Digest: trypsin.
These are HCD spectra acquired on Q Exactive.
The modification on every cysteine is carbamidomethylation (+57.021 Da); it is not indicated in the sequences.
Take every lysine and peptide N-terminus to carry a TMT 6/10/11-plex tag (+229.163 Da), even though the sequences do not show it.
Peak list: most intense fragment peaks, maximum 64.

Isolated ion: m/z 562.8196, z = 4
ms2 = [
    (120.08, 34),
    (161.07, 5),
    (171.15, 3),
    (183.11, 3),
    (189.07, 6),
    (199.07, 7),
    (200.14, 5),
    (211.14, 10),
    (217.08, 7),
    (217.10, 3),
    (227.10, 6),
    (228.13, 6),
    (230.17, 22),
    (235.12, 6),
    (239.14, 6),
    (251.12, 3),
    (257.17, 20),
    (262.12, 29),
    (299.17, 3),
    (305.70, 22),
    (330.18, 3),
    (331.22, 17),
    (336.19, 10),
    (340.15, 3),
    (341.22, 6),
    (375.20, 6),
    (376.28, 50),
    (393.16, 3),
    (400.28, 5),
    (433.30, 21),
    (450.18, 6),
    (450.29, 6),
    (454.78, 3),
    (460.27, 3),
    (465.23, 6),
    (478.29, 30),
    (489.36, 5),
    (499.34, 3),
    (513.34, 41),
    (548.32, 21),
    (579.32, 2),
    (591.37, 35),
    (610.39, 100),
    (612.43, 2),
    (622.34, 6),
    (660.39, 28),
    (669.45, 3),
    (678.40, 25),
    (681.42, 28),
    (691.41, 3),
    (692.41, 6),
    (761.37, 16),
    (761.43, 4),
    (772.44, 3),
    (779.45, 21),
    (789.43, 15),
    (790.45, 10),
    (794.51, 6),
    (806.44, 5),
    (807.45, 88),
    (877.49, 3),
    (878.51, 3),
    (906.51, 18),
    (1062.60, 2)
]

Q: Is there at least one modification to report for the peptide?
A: No modifications to list.

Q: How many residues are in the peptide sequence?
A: The peptide is 16 residues long.

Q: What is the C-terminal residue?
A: Lysine, K.

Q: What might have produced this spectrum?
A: TFLSEVVGMFNIAPHK (99%)

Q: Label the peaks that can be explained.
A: 120.08 immonium F; 161.07 GM-CO internal; 189.07 GM internal; 199.07 SE-H2O internal; 200.14 NI-CO internal; 217.08 SE internal; 228.13 NI internal; 230.17 intact tag; 235.12 PH internal; 257.17 y2 2+; 262.12 FN internal; 299.17 NIA internal; 305.70 y3 2+; 331.22 b1; 341.22 y4 2+; 375.20 FNI internal; 376.28 y1; 393.16 MFN internal; 450.18 GMFN internal; 450.29 a2; 454.78 y6 2+; 460.27 b2-H2O; 478.29 b2; 513.34 y2; 591.37 b3; 610.39 y3; 622.34 y9 2+; 660.39 b4-H2O; 678.40 b4; 681.42 y4; 779.45 a5; 789.43 b5-H2O; 794.51 y5; 807.45 b5; 877.49 y14-NH3 2+; 906.51 b6; 1062.60 b8

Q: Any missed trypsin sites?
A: No.

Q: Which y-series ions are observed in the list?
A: y1, y2, y3, y4, y5, y6 and y9.